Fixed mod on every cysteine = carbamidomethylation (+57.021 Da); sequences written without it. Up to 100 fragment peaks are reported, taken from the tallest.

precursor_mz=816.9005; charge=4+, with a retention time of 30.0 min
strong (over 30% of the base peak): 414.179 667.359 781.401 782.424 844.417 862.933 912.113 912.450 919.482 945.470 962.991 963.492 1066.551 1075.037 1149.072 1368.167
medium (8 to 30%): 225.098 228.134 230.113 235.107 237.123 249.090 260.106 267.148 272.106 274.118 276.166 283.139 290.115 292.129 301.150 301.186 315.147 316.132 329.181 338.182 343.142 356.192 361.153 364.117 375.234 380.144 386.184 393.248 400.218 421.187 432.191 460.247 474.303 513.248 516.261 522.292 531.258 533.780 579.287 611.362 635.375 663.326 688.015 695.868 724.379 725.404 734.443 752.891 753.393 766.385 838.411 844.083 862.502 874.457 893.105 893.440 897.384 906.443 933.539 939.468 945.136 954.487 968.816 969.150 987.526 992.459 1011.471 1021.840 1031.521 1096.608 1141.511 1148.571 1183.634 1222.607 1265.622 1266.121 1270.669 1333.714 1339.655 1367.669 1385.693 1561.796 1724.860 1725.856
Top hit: AMGTAVGFSFFSHSIYGGGGPGIFHGNHVVTR
Reliability: firm
Monoisotopic mass: 3263.5723 Da | Error: +0.2 ppm | Backbone bonds with an ion: 25 of 31 | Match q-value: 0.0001 | Source protein: Methyl-coenzyme M reductase II subunit beta (mrtB, P21111) | Taxon: Methanothermobacter thermautotrophicus | Order taken from the database: A1-M2, S9-F10, S14-I15, P21-I23, T31-R32
Fragment assignments: 912.450 (y26^3+i), 919.482 (y8), 782.424 (y7), 1066.551 (y9), 862.933 (y17^2), 963.492 (y19^2+i), 945.470 (y27^3+i), 912.113 (y26^3), 781.401 (y16^2), 962.991 (y19^2), 844.417 (y24^3+i), 1075.037 (y21^2), 414.179 (b5-H2O), 1149.072 (y22^2+i), 667.359 (y12^2), 1368.167 (y26^2+i), 460.247 (y8^2), 1031.521 (y20^2), 343.142 (b4-H2O), 375.234 (y3), 945.136 (y27^3), 1266.121 (y24^2+i), 361.153 (b4), 969.150 (y28^3+i), 533.780 (y9^2), 893.440 (y25^3+i), 513.248 (b6-H2O), 260.106 (b3), 272.106 (int(MGT-H2O)), 432.191 (b5), 611.362 (y5), 1148.571 (y22^2), 276.166 (y2), 753.393 (y15^2+i), 1367.669 (y26^2), 725.404 (y6), 225.098 (int(SH)), 474.303 (y4), 230.113 (int(GTA)), 752.891 (y15^2), 844.083 (y24^3), 1561.796 (y16), 695.868 (y13^2), 724.379 (y14^2), 1725.856 (y17+i), 235.107 (int(FS)), 1265.622 (y24^2), 1724.860 (y17), 893.105 (y25^3), 292.129 (int(GFS)), 1333.714 (y12), 356.192 (y9^3), 290.115 (int(MGT)), 228.134 (int(AVG)), 329.181 (int(GTAV)), 531.258 (b6), 274.118 (int(GFS-H2O)), 338.182 (int(HSI)), 968.816 (y28^3), 766.385 (y30^4), 688.015 (y20^3), 954.487 (y19-NH3^2)

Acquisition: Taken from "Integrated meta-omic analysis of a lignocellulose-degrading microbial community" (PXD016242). Recorded for this sample: organism: SEM1b microbial consortium (Ruminiclostridium thermocellum, Coprothermobacter proteolyticus, Methanothermobacter thermautotrophicus and others); material: cells from culture; medium: spruce cellulose medium; time: 18 h. Proteins were proteolysed with trypsin. Acquisition details: instrument Q Exactive, fragmentation HCD.